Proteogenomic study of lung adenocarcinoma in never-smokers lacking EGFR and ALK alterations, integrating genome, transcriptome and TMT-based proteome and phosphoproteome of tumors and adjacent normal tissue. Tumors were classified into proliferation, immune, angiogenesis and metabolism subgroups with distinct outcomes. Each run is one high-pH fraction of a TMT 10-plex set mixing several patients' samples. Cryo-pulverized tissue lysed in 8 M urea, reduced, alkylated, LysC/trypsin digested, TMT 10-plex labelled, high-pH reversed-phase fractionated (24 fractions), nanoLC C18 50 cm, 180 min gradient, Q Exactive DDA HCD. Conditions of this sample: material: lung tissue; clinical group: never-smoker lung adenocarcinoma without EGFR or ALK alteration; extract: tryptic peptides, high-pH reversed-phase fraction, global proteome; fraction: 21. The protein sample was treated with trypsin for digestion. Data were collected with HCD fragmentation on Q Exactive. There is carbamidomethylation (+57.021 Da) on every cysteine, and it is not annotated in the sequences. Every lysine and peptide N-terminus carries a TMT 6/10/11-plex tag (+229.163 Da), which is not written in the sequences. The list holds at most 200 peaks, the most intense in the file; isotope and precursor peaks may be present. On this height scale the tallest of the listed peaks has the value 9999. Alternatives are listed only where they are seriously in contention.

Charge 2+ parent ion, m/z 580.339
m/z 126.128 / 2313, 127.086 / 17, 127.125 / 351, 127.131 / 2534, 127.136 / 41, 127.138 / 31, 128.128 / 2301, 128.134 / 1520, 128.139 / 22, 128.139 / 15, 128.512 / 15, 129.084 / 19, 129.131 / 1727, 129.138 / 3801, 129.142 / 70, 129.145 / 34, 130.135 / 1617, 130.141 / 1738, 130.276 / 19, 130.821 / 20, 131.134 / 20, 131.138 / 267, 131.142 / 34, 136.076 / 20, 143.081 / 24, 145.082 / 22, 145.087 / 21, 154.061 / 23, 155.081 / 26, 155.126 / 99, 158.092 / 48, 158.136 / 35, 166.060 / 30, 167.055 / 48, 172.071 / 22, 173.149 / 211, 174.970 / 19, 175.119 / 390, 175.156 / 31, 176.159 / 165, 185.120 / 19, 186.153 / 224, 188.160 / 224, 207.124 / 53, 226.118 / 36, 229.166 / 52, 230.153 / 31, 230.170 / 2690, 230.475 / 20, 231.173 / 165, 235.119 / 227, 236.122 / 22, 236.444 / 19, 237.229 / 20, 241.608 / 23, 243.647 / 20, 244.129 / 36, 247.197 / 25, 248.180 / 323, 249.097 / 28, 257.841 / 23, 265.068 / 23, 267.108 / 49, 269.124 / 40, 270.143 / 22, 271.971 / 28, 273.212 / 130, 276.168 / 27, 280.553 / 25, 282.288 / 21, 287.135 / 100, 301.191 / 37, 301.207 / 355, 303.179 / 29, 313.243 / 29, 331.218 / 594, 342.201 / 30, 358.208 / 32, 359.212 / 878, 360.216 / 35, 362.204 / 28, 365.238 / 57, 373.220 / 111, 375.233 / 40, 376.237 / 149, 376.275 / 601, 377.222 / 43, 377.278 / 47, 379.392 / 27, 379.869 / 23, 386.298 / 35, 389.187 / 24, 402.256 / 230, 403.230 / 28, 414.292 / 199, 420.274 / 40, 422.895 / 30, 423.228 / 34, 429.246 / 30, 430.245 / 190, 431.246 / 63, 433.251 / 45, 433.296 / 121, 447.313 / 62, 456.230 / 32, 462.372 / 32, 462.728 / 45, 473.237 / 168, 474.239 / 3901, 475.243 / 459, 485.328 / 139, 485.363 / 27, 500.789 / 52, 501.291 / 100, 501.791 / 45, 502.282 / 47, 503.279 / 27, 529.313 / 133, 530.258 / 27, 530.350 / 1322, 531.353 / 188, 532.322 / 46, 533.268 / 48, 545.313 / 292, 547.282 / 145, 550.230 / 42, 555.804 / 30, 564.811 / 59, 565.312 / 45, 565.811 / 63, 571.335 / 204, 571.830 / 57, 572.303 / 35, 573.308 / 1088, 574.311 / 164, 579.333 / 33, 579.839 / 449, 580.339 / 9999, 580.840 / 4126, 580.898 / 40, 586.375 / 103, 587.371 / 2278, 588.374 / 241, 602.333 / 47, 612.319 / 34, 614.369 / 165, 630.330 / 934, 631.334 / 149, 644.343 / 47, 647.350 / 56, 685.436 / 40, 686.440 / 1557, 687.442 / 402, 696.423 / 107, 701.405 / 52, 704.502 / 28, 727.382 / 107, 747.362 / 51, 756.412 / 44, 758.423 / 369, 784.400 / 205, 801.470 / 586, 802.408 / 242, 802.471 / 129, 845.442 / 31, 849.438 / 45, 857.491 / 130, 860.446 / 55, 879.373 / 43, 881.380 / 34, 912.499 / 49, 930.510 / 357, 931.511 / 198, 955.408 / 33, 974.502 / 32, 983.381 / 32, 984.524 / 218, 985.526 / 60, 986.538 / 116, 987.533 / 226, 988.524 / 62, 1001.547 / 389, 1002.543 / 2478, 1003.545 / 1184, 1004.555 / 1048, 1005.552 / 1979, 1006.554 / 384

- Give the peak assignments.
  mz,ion
376.275,y1+
433.296,y2+
530.350,y3+
587.371,y4+
686.440,y5+
801.470,y6+
359.212,b1+
474.239,b2+
573.308,b3+
630.330,b4+
727.382,b5+
784.400,b6+
456.230,b2-H2O+
612.319,b4-H2O+
331.218,a1+
545.313,a3+
602.333,a4+
756.412,a6+
571.335,parent-H2O++
580.339,parent++
127.086,internal-GP-CO
155.081,internal-GP
230.170,cleaved tag
126.128,reporter
127.125,reporter
127.131,reporter
127.136,reporter
127.138,reporter
128.128,reporter
128.134,reporter
128.139,reporter
128.139,reporter
129.131,reporter
129.138,reporter
129.142,reporter
129.145,reporter
130.135,reporter
130.141,reporter
131.134,reporter
131.138,reporter
131.142,reporter
231.173,cleaved tag isotope
360.216,b1+ isotope
377.278,y1+ isotope
475.243,b2+ isotope
531.353,y3+ isotope
574.311,b3+ isotope
580.840,parent++ isotope
588.374,y4+ isotope
631.334,b4+ isotope
687.442,y5+ isotope
802.471,y6+ isotope

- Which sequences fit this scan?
  * EDVGPGK (prob. 0.99)